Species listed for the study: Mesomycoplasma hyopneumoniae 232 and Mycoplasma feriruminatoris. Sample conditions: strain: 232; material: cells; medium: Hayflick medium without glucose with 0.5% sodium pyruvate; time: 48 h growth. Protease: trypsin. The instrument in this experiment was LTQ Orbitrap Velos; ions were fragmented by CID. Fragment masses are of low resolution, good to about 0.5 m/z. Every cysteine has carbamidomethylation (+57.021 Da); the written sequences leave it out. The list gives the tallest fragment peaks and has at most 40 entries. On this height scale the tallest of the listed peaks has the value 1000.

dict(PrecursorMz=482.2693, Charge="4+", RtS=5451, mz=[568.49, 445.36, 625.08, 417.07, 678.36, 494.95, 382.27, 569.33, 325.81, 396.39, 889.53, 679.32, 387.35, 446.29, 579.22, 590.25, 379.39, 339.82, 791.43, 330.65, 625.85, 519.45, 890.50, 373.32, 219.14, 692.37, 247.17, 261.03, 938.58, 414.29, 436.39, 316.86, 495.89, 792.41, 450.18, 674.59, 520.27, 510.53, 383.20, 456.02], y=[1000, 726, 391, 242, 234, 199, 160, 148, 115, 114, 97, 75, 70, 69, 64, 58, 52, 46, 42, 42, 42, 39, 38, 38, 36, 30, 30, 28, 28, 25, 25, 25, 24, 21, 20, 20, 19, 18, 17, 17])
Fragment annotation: y7 (889.53) | y7^2 (445.36) | y8^2 (494.95) | y9^2 (568.49) | y9^3 (379.39) | y10^2 (625.08) | y10^3 (417.07) | b4 (450.18) | b5 (579.22) | b6 (678.36) | b6^2 (339.82) | b7 (791.43) | b7^2 (396.39) | b8 (938.58) | b9^2 (519.45) | b6 iso1 (679.32)
Candidates:
1) GTKYEVLFVPTHFIFK (99%)
PTMs: none | Elemental formula: C96H140N20O22 | Precursor mass error: +1.5 ppm | Matched intensity: 75% | Backbone bonds with an ion: 6 of 15 | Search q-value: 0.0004 | From protein: Thioredoxin domain-containing protein (mhp009, Q602E1) | Location: 631-646 | Protein's organism: Mesomycoplasma hyopneumoniae | Observed mass: 1925.048 Da | Residues whose order the peaks leave open: G1-Y4, P10-K16